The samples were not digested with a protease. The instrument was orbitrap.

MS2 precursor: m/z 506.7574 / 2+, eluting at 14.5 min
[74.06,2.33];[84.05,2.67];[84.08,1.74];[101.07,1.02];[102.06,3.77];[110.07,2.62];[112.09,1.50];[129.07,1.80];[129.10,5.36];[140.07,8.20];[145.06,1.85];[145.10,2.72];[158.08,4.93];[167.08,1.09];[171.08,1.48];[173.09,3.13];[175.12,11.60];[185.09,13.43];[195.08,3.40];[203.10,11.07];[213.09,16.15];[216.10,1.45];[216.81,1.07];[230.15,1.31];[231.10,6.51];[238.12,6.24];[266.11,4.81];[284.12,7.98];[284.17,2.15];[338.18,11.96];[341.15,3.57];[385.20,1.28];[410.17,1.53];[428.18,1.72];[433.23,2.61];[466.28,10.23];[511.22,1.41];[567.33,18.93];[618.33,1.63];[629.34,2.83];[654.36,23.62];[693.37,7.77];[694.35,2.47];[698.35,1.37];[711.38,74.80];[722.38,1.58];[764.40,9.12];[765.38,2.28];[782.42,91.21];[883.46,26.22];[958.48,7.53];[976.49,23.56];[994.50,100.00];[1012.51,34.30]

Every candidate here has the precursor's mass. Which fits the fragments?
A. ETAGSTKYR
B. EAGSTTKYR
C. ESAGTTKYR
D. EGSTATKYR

Candidate A, ETAGSTKYR. Matched b and y fragment ions: 10 for A, 6 for B, 6 for C and 6 for D.

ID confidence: firm
Explained peaks: 74.06 (Imm-T), 84.05 (Imm-E-H2O), 84.08 (Imm-K-NH3), 101.07 (int(AG-CO)), 102.06 (a1), 112.09 (Imm-R-NH3), 129.07 (int(AG)), 145.06 (int(GS)), 145.10 (int(TA-CO)), 173.09 (int(TA)), 175.12 (y1), 203.10 (a2), 213.09 (b2-H2O), 216.10 (int(AGS)), 230.15 (int(TK)), 231.10 (b2), 284.12 (b3-H2O), 284.17 (y4++), 338.18 (y2), 341.15 (b4-H2O), 428.18 (b5-H2O), 433.23 (y8-H2O++), 466.28 (y3), 567.33 (y4), 654.36 (y5), 693.37 (y6-H2O), 694.35 (y6-NH3), 711.38 (y6), 765.38 (y7-NH3), 782.42 (y7), 883.46 (y8), 1012.51 (parent)